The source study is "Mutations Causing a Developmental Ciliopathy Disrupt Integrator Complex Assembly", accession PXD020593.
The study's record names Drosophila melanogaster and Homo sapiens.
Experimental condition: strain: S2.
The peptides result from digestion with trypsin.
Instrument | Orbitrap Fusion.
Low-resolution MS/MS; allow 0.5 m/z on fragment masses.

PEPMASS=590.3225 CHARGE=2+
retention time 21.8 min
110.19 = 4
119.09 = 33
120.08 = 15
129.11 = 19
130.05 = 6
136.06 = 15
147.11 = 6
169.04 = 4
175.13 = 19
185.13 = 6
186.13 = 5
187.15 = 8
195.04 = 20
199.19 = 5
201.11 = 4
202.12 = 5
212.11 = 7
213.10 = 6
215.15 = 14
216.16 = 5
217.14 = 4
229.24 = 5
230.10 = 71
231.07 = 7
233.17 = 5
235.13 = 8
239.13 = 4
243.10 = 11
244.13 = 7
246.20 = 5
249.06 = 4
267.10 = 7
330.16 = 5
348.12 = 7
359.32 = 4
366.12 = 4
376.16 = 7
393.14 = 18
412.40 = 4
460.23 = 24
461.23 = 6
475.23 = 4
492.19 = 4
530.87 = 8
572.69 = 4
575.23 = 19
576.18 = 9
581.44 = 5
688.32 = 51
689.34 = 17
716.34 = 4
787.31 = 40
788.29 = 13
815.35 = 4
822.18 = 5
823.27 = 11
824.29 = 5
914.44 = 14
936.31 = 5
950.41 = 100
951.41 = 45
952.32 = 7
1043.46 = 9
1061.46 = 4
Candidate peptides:
- TQYVLDTLAR	very strong
Modified residues: none; Formula: C52H86N14O17; Calculated mass: 1178.6295 Da; Error: +0.8 ppm; Share of listed intensity explained: 62%; Backbone bonds with an ion: 8 of 9; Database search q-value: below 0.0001; Protein match: Mediator of RNA polymerase II transcription subunit 17 (MED17, Q9VEC1); Organism: Drosophila melanogaster; Precursor neutral mass: 1178.630 Da; Residues whose order the peaks leave open: T1-Q2
Fragment annotation: {"136.06": "Y immonium", "175.13": "y1", "202.12": "a2", "212.11": "b2-H2O", "230.10": "b2", "246.20": "y2", "359.32": "y3", "376.16": "b3-NH3", "393.14": "b3", "460.23": "y4", "461.23": "y4 isotope", "475.23": "b4-NH3", "492.19": "b4", "530.87": "y9-H2O^2+", "575.23": "y5", "576.18": "y5 isotope", "581.44": "precursor-H2O^2+", "688.32": "y6", "689.34": "y6 isotope", "787.31": "y7", "788.29": "y7 isotope", "950.41": "y8", "951.41": "y8 isotope", "1061.46": "y9-NH3"}